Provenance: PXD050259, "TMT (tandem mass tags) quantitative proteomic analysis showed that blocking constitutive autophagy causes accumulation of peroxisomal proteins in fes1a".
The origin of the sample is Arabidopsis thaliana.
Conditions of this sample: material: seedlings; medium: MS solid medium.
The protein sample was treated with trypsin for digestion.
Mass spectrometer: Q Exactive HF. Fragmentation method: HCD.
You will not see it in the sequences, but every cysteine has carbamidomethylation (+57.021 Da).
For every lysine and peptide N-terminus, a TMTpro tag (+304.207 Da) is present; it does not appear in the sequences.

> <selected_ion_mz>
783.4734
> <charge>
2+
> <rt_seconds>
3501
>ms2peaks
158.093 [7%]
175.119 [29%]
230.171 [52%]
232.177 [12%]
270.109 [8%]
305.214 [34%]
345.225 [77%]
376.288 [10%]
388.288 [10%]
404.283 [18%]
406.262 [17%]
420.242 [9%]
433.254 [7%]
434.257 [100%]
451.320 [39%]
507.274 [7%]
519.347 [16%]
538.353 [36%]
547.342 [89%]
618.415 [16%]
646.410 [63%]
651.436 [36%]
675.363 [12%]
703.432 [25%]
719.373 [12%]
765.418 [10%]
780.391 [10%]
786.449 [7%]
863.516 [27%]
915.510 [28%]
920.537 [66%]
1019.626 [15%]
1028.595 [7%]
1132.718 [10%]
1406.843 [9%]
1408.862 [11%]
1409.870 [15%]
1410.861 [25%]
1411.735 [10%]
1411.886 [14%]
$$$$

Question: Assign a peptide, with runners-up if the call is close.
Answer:
1. ELVGPDLSK (99%)

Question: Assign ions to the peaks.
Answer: internal GPD 270.109, cleaved tag 305.214, a1 406.262, b1 434.257, y1 451.320, a2 519.347, y2 538.353, b2 547.342, a3 618.415, b3 646.410, y3 651.436, b4 703.432, y5 863.516, b6 915.510, y6 920.537, b7 1028.595

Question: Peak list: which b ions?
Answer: b1, b2, b3, b4, b6 and b7.

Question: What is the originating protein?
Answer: Bifunctional UDP-glucose 4-epimerase and UDP-xylose 4-epimerase 1 (UGE1, Q42605), residues 52 to 60 (not unique: other genes encoding it, 1).